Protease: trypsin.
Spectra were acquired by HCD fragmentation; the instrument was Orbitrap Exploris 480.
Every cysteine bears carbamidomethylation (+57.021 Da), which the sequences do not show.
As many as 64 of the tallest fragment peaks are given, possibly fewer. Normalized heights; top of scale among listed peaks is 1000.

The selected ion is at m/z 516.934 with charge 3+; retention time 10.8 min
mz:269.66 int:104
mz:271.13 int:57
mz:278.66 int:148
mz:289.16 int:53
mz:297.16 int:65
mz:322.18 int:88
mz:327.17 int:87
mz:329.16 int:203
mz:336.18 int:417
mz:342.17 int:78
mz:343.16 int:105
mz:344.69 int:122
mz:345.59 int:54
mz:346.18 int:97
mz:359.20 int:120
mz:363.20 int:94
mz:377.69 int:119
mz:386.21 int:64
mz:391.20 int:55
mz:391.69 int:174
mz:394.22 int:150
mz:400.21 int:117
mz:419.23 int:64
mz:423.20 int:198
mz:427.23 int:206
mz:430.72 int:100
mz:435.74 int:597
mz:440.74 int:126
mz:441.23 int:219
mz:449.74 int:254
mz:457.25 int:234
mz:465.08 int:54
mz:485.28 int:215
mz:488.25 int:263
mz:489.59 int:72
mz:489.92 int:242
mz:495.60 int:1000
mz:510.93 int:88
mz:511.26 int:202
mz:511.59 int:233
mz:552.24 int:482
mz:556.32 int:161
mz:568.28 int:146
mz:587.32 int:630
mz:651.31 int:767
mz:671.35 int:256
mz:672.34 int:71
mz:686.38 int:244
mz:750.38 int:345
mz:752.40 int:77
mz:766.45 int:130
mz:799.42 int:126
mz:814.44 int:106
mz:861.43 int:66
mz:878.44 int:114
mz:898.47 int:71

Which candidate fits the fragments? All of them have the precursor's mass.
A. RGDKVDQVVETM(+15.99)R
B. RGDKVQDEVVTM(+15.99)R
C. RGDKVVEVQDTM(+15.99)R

(A)
b and y ions that find a matching peak: 14 for A, 7 for B and 5 for C.

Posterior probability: 99%
Ion assignments:
* 269.66 = b5-H2O^2
* 278.66 = b5^2
* 327.17 = b6-H2O^2
* 329.16 = b3
* 336.18 = b6^2
* 343.16 = internal VDQ
* 359.20 = y3-CH4SO
* 391.20 = b7-H2O^2
* 391.69 = b7-NH3^2
* 400.21 = b7^2
* 423.20 = y3
* 430.72 = y7-H2O^2
* 440.74 = b8-H2O^2
* 441.23 = b8-NH3^2
* 449.74 = b8^2
* 457.25 = b4
* 488.25 = y4-CH4SO
* 495.60 = precursor-CH4SO^3
* 510.93 = precursor-H2O^3
* 511.26 = precursor-NH3^3
* 511.59 = precursor-NH3^3 iso1
* 552.24 = y4
* 556.32 = b5
* 587.32 = y5-CH4SO
* 651.31 = y5
* 671.35 = b6
* 686.38 = y6-CH4SO
* 750.38 = y6
* 814.44 = y7-CH4SO
* 878.44 = y7
* 898.47 = b8